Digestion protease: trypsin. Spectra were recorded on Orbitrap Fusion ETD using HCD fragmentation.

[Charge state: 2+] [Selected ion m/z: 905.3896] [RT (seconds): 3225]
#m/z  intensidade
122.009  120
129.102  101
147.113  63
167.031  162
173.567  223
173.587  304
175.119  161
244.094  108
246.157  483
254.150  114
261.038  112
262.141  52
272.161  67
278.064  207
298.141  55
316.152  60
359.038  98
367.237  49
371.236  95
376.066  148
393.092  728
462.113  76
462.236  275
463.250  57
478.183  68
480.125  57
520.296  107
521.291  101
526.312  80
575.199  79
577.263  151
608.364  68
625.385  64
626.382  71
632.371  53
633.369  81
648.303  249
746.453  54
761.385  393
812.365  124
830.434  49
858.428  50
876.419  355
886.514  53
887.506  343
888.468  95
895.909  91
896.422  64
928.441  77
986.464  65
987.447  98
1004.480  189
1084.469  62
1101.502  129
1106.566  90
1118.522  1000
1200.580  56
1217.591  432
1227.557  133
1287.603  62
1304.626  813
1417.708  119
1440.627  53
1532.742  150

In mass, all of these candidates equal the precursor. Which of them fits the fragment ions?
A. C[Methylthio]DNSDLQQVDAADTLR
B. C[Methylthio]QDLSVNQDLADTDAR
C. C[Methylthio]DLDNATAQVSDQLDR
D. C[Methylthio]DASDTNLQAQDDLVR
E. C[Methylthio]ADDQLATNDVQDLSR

B, sequence C[Methylthio]QDLSVNQDLADTDAR. b and y ions matched in the spectrum: 2 for A, 15 for B, 1 for C, 1 for D and 2 for E.

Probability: 99%
Assignments: 122.009 a1 | 175.119 y1 | 244.094 int(QD) | 246.157 y2 | 261.038 b2-NH3 | 278.064 b2 | 298.141 int(DLS-H2O) | 316.152 int(DLS) | 376.066 b3-NH3 | 393.092 b3 | 462.236 y4 | 575.199 b5-H2O | 577.263 y5 | 648.303 y6 | 761.385 y7 | 876.419 y8 | 986.464 y9-H2O | 987.447 y9-NH3 | 1004.480 y9 | 1101.502 y10-NH3 | 1118.522 y10 | 1200.580 y11-NH3 | 1217.591 y11 | 1287.603 y12-NH3 | 1304.626 y12 | 1417.708 y13 | 1532.742 y14